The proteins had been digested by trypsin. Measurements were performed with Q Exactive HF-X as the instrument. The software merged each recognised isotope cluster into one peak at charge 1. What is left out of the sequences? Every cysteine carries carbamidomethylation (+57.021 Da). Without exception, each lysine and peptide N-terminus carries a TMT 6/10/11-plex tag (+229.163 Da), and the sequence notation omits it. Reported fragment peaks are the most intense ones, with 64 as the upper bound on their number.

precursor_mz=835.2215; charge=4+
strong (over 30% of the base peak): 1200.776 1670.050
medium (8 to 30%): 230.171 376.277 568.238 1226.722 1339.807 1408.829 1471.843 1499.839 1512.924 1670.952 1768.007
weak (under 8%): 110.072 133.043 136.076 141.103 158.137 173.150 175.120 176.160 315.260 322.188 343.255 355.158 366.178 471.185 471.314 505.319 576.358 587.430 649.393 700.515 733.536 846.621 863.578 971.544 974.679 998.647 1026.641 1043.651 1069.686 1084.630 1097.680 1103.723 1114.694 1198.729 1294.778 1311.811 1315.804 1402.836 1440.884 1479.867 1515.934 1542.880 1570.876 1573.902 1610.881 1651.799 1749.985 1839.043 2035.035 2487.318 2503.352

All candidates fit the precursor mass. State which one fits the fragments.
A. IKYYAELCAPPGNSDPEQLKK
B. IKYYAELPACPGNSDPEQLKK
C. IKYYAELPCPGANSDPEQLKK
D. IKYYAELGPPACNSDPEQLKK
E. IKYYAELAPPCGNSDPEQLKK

Candidate A, IKYYAELCAPPGNSDPEQLKK. For the b and y ions, the match counts are 21 for A, 17 for B, 15 for C, 16 for D and 16 for E.

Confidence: high, 99%
Peak assignments: imm C(cam) at 133.043, imm Y at 136.076, cleaved tag at 230.171, a1 at 315.260, b1 at 343.255, internal-PPGN at 366.178, y1 at 376.277, internal-PGNSD at 471.185, internal-PPGNSD at 568.238, b2 at 700.515, y2 at 733.536, y3 at 846.621, b3 at 863.578, y4 at 974.679, a4 at 998.647, b4 at 1026.641, a5 at 1069.686, b5 at 1097.680, y5 at 1103.723, a6 at 1198.729, y6 at 1200.776, b6 at 1226.722, a7 at 1311.811, y7 at 1315.804, b7 at 1339.807, y8 at 1402.836, a8 at 1471.843, b8 at 1499.839, a9 at 1542.880, b9 at 1570.876, y10 at 1573.902, y11 at 1670.952, y12-H2O at 1749.985, y12 at 1768.007, y13 at 1839.043